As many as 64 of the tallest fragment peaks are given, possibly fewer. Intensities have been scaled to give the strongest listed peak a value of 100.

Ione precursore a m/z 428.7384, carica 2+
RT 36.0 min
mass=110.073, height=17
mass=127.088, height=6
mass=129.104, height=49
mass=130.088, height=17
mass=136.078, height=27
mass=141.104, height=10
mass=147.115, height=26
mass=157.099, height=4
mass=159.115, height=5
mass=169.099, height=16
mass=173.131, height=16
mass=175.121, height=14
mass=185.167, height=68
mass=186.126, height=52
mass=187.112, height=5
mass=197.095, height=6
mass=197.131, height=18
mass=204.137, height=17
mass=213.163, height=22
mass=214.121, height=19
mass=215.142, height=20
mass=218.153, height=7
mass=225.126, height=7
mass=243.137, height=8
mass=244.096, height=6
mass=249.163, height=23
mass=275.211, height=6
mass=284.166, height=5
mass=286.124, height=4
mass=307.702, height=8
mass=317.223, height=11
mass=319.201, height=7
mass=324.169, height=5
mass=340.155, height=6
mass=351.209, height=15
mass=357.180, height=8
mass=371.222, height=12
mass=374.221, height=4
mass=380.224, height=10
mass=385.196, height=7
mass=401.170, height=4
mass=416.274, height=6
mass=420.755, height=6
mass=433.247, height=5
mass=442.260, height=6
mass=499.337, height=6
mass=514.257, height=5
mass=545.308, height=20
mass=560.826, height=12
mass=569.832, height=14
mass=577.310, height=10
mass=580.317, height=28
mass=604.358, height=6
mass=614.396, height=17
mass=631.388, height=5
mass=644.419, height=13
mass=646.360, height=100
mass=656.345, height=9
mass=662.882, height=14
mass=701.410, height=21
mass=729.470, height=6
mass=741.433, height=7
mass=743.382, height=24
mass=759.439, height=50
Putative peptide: IYFNTAK
Probability correct: 0.99
Modifications: none
Intensity explained: 21%
Bonds covered: 6 of 6
Explained peaks:
mass=110.073, height=17 [n/a]
mass=127.088, height=6 [n/a]
mass=129.104, height=49 [y1-18]
mass=130.088, height=17 [y1-17]
mass=136.078, height=27 [Y immonium]
mass=141.104, height=10 [n/a]
mass=147.115, height=26 [y1]
mass=157.099, height=4 [n/a]
mass=159.115, height=5 [n/a]
mass=169.099, height=16 [n/a]
mass=173.131, height=16 [n/a]
mass=175.121, height=14 [n/a]
mass=185.167, height=68 [n/a]
mass=186.126, height=52 [n/a]
mass=187.112, height=5 [n/a]
mass=197.095, height=6 [n/a]
mass=197.131, height=18 [n/a]
mass=204.137, height=17 [n/a]
mass=213.163, height=22 [n/a]
mass=214.121, height=19 [n/a]
mass=215.142, height=20 [n/a]
mass=218.153, height=7 [y2]
mass=225.126, height=7 [n/a]
mass=243.137, height=8 [n/a]
mass=244.096, height=6 [n/a]
mass=249.163, height=23 [a2]
mass=275.211, height=6 [n/a]
mass=284.166, height=5 [n/a]
mass=286.124, height=4 [n/a]
mass=307.702, height=8 [n/a]
mass=317.223, height=11 [n/a]
mass=319.201, height=7 [y3]
mass=324.169, height=5 [n/a]
mass=340.155, height=6 [n/a]
mass=351.209, height=15 [n/a]
mass=357.180, height=8 [n/a]
mass=371.222, height=12 [n/a]
mass=374.221, height=4 [n/a]
mass=380.224, height=10 [n/a]
mass=385.196, height=7 [n/a]
mass=401.170, height=4 [n/a]
mass=416.274, height=6 [n/a]
mass=420.755, height=6 [n/a]
mass=433.247, height=5 [y4]
mass=442.260, height=6 [n/a]
mass=499.337, height=6 [n/a]
mass=514.257, height=5 [n/a]
mass=545.308, height=20 [n/a]
mass=560.826, height=12 [n/a]
mass=569.832, height=14 [n/a]
mass=577.310, height=10 [n/a]
mass=580.317, height=28 [y5]
mass=604.358, height=6 [n/a]
mass=614.396, height=17 [n/a]
mass=631.388, height=5 [n/a]
mass=644.419, height=13 [n/a]
mass=646.360, height=100 [n/a]
mass=656.345, height=9 [n/a]
mass=662.882, height=14 [n/a]
mass=701.410, height=21 [n/a]
mass=729.470, height=6 [n/a]
mass=741.433, height=7 [n/a]
mass=743.382, height=24 [y6]
mass=759.439, height=50 [n/a]

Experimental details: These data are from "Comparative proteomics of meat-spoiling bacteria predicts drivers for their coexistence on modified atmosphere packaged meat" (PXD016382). Conditions of this sample: material: bacterial cells; medium: meat simulation medium; time: exponential growth phase. The peptides come from proteins digested with trypsin. Spectra were recorded on Q Exactive HF-X using HCD fragmentation.